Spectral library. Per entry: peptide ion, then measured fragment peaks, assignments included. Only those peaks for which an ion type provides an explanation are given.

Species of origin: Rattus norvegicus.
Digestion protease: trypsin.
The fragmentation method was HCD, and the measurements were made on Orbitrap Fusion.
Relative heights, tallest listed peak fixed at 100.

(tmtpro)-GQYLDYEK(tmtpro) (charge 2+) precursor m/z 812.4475
1173.57 = 22 "b7"
1134.60 = 11 "y6"
1044.53 = 20 "b6"
971.54 = 16 "y5"
881.47 = 93 "b5"
858.45 = 32 "y4"
766.44 = 34 "b4"
743.43 = 66 "y3"
653.36 = 65 "b3"
625.36 = 37 "a3"
580.36 = 30 "y2"
490.29 = 64 "b2"
462.30 = 26 "a2"
451.32 = 100 "y1"
362.24 = 47 "b1"
305.21 = 59 "tag ion"
Probability: 99%

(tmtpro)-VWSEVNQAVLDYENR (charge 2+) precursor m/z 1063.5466
979.48 = 7 "y8"
905.50 = 9 "b5"
809.38 = 7 "y6"
806.44 = 21 "b4"
696.30 = 9 "y5"
677.39 = 10 "b3"
590.36 = 13 "b2"
581.27 = 100 "y4"
564.24 = 10 "y4-NH3"
562.37 = 6 "a2"
418.20 = 6 "y3"
404.28 = 79 "b1"
376.29 = 66 "a1"
305.21 = 44 "tag ion"
293.11 = 6 "int(YE)"
289.16 = 47 "y2"
272.14 = 21 "y2-NH3"
265.12 = 5 "int(YE-CO)"
243.11 = 6 "int(NQ)"
175.12 = 18 "y1"
158.09 = 7 "y1-NH3"
136.08 = 9 "immonium Y"
Probability: 99%

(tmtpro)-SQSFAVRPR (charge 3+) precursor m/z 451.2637
832.48 = 14 "y7"
815.45 = 31 "y7-NH3"
745.45 = 12 "y6"
728.42 = 26 "y6-NH3"
607.34 = 29 "b3"
598.38 = 14 "y5"
581.35 = 60 "y5-NH3"
520.30 = 32 "b2"
510.31 = 35 "y4-NH3"
411.25 = 21 "y3-NH3"
392.25 = 24 "b1"
305.21 = 30 "tag ion"
272.17 = 60 "y2"
255.15 = 35 "y2-NH3"
254.16 = 17 "y2-H2O"
175.12 = 51 "y1"
158.09 = 14 "y1-NH3"
157.11 = 13 "y1-H2O"
120.08 = 100 "immonium F"
Probability: 99%

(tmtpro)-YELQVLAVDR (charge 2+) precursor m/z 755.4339
1042.59 = 9 "y9"
937.53 = 18 "b5"
913.55 = 23 "y8"
838.46 = 40 "b4"
710.40 = 17 "b3"
672.40 = 9 "y6"
597.32 = 30 "b2"
468.28 = 40 "b1"
460.25 = 12 "y4"
440.28 = 20 "a1"
305.21 = 35 "tag ion"
273.12 = 17 "y2-NH3"
242.15 = 9 "int(LQ)"
175.12 = 100 "y1"
158.09 = 10 "y1-NH3"
136.08 = 15 "immonium Y"
Probability: 99%